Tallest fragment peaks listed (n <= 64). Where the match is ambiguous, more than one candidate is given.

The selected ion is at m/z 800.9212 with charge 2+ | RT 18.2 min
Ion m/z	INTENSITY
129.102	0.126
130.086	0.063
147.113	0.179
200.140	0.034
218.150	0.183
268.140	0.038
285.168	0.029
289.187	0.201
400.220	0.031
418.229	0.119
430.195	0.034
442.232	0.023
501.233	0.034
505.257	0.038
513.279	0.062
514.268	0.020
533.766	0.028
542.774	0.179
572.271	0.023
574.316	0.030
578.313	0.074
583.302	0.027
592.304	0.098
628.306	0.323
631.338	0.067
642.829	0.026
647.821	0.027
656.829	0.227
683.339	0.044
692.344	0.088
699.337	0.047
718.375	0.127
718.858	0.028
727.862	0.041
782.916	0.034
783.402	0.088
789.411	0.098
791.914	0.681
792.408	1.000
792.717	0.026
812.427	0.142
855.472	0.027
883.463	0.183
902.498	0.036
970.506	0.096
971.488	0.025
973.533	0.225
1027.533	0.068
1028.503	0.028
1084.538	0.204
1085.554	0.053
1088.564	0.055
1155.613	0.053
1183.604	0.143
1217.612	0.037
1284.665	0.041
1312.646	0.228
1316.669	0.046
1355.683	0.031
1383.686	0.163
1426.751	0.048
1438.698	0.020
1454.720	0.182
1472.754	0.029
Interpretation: QRVEDALASGGVEAAK - 0.99
Modified residues: none
Molecular formula: C66H113N21O25
Theoretical neutral mass: 1599.8216 Da
Error: +3.9 ppm
Explained intensity: 91%
Bonds covered: 15 of 15
Protein: MotA/TolQ/ExbB proton channel (Celly_1826, F0RC15)
Taxon: Cellulophaga lytica
Observed mass: 1599.828 Da
Order not shown by the fragments: none
Marked peaks: y1-H2O (129.102), y1-NH3 (130.086), y1 (147.113), y2-H2O (200.140), y2 (218.150), b2-NH3 (268.140), b2 (285.168), y3 (289.187), y4-H2O (400.220), y4 (418.229), b8++ (442.232), b10-H2O++ (505.257), b4 (513.279), b10++ (514.268), b11-H2O++ (533.766), b11++ (542.774), y6 (574.316), b12-H2O++ (583.302), b12++ (592.304), b5 (628.306), y7 (631.338), b13-H2O++ (647.821), b13++ (656.829), b14-H2O++ (683.339), b14++ (692.344), b6 (699.337), y8 (718.375), b15-H2O++ (718.858), b15++ (727.862), y9 (789.411), p-H2O++ (791.914), p-NH3++ (792.408), b7 (812.427), a8 (855.472), b8 (883.463), y10 (902.498), b9 (970.506), y11 (973.533), b11 (1084.538), y12 (1088.564), a12 (1155.613), b12 (1183.604), y13 (1217.612), b13 (1312.646), y14 (1316.669), a14 (1355.683), b14 (1383.686), b15 (1454.720), y15 (1472.754)

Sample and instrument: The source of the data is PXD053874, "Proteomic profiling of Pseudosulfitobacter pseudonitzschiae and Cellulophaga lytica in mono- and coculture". The study's record names Cellulophaga lytica and Pseudosulfitobacter pseudonitzschiae. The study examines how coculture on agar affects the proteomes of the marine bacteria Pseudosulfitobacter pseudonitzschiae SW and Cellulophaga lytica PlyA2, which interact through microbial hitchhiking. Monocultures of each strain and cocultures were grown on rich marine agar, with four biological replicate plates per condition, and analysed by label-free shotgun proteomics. Sample details: material: cells from agar colonies; medium: RMAR agar (1.2% agar). Digested with trypsin. Instrument: Orbitrap Exploris 480 (fragmentation by HCD).